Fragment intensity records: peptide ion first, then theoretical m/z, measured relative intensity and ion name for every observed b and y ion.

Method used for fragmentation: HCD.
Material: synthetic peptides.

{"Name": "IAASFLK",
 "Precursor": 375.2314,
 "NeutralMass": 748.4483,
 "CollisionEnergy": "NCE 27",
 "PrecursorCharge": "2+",
 "mzs": [147.11, 185.13, 256.17, 260.20, 318.69, 343.20, 407.27, 490.27, 494.30, 565.33, 636.37],
 "intensities": [69, 212, 12, 132, 2, 2, 69, 40, 111, 634, 999],
 "assignment": ["y1", "b2", "b3", "y2", "y6++", "b4", "y3", "b5", "y4", "y5", "y6"]}

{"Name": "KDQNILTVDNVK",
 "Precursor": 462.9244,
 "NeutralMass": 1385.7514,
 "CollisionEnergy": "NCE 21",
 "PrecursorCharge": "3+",
 "mzs": [147.11, 287.66, 300.16, 338.19, 356.70, 394.73, 407.23, 475.25, 486.23, 574.32, 599.31, 675.37, 712.40, 788.45, 813.45],
 "intensities": [12, 15, 106, 71, 50, 48, 75, 126, 262, 191, 752, 999, 105, 206, 12],
 "assignment": ["y1", "y5++", "b5++", "y6++", "b6++", "y7++", "b7++", "y4", "b4", "y5", "b5", "y6", "b6", "y7", "b7"]}

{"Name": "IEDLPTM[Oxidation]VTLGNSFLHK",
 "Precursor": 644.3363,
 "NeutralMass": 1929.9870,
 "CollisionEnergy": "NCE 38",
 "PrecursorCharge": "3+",
 "mzs": [147.11, 243.13, 284.17, 358.16, 397.26, 471.24, 508.78, 544.32, 631.36, 669.35, 682.36, 730.88, 787.42, 802.42, 915.50, 1016.55, 1115.62, 1262.66, 1363.70],
 "intensities": [129, 689, 775, 999, 228, 179, 42, 126, 211, 29, 29, 96, 36, 823, 403, 750, 292, 45, 43],
 "assignment": ["y1", "b2", "y2", "b3", "y3", "b4", "y9++", "y4", "y5", "b6", "y12++", "y13++", "y14++", "y7", "y8", "y9", "y10", "y11", "y12"]}

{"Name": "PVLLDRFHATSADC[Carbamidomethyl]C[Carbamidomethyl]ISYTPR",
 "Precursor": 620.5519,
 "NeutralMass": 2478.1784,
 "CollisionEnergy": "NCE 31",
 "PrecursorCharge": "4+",
 "mzs": [175.12, 197.13, 272.17, 310.21, 312.16, 373.22, 413.23, 423.30, 448.72, 475.25, 489.78, 525.30, 528.59, 536.28, 575.82, 619.34, 623.31, 648.64, 654.86, 712.37, 736.40, 792.39, 841.49, 872.40, 896.43, 978.55, 1049.59],
 "intensities": [61, 105, 79, 44, 13, 116, 12, 12, 15, 163, 32, 41, 43, 241, 50, 33, 999, 17, 39, 425, 190, 151, 40, 103, 48, 39, 28],
 "assignment": ["y1", "b2", "y2", "b3", "y5++", "y3", "b11+++", "b4", "y7++", "b13+++", "b8++", "b9++", "b14+++", "y4", "b10++", "b11++", "y5", "b17+++", "b12++", "b13++", "y6", "b14++", "b7", "b15++", "y7", "b8", "b9"]}

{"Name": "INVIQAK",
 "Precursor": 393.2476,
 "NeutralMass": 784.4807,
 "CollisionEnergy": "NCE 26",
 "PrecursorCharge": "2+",
 "mzs": [147.11, 218.15, 228.13, 279.68, 327.20, 346.21, 459.29, 558.36, 568.35, 672.40],
 "intensities": [108, 113, 525, 12, 124, 267, 517, 912, 17, 999],
 "assignment": ["y1", "y2", "b2", "y5++", "b3", "y3", "y4", "y5", "b5", "y6"]}

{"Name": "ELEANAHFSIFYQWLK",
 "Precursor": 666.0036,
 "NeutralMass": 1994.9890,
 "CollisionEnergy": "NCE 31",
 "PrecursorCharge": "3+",
 "mzs": [147.11, 243.13, 260.20, 372.18, 442.74, 443.21, 446.28, 574.33, 628.29, 684.86, 720.38, 737.40, 777.40, 812.92, 877.44, 884.47, 997.55, 999.45, 1084.58, 1231.65],
 "intensities": [999, 286, 316, 196, 58, 228, 593, 383, 125, 466, 148, 872, 214, 585, 542, 864, 161, 46, 504, 434],
 "assignment": ["y1", "b2", "y2", "b3", "y6++", "b4", "y3", "y4", "b6", "y10++", "y11++", "y5", "y12++", "y13++", "y14++", "y6", "y7", "b9", "y8", "y9"]}

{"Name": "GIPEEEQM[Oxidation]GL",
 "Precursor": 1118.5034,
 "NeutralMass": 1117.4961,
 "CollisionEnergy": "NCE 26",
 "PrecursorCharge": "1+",
 "mzs": [189.12, 268.17, 336.16, 464.22, 526.25, 593.26, 655.29, 722.30, 783.35, 851.35, 930.39, 948.40, 987.41],
 "intensities": [7, 5, 41, 114, 12, 30, 22, 28, 70, 6, 174, 999, 39],
 "assignment": ["y2", "b3", "y3", "y4", "b5", "y5", "b6", "y6", "b7", "y7", "b8", "y8", "b9"]}